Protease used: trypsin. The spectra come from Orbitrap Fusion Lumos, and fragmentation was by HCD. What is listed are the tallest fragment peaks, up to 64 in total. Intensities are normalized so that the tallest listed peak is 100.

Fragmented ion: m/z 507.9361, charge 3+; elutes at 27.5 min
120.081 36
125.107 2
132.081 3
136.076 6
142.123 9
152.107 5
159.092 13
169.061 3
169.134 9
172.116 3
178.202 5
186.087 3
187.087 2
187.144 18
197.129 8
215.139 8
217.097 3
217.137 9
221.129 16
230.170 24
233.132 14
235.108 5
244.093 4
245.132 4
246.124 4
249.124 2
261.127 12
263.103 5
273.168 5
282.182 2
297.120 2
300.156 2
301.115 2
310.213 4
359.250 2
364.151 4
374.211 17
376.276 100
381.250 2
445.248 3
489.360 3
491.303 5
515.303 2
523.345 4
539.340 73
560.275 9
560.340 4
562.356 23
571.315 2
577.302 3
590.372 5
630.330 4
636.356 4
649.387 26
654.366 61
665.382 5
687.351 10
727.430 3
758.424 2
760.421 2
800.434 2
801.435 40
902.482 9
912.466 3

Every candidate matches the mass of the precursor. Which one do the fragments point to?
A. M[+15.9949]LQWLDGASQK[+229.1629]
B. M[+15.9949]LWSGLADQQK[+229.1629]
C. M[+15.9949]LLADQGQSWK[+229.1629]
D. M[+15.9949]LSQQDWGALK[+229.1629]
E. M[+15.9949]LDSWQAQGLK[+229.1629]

Selected: C, M[+15.9949]LLADQGQSWK[+229.1629]. Matched b and y fragment ions: 2 for A, 3 for B, 7 for C, 3 for D and 3 for E.

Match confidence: very high, 99%
Fragment matches: 159.092: immonium W, 197.129: b2-CH4SO, 230.170: tag ion, 233.132: a2, 261.127: b2, 273.168: y2-NH3 2+, 300.156: int LAD, 301.115: int DQG, 310.213: b3-CH4SO, 359.250: y1-NH3, 374.211: b3, 376.276: y1, 381.250: b4-CH4SO, 445.248: b4, 560.275: b5, 562.356: y2, 649.387: y3, 760.421: y4-NH3